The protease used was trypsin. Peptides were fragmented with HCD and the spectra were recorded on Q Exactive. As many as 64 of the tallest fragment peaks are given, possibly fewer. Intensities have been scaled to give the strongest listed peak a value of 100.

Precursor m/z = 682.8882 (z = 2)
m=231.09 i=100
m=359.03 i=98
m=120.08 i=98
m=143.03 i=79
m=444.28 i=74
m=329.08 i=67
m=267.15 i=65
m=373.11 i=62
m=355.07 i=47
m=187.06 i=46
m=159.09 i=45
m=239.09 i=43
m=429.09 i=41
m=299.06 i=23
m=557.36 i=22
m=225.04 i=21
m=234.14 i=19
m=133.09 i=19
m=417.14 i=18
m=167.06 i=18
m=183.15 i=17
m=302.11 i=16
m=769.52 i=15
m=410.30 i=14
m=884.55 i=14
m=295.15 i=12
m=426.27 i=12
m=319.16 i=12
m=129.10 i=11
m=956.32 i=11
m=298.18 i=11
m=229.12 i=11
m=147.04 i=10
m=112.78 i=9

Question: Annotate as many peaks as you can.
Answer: 234.14 = y2 +SK; 444.28 = y4 +PL; 557.36 = y5 +L; 769.52 = y7 +IV; 884.55 = y8 +D; 295.15 = b2 +FF; 129.10 = y1-H2O; 426.27 = y4-H2O; 267.15 = a2; 298.18 = internal PLS; 120.08 = immonium F; 159.09 = immonium W

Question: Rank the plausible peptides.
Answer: {"FFWDIVLPLSK": 0.99}

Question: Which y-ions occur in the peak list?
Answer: y2, y4, y5, y7 and y8.

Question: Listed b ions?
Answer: b2.

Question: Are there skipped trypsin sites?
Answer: Zero.

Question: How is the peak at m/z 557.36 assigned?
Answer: mz=557.36; ion=y5; description=the last 5 residues (LPLSK), charge 1+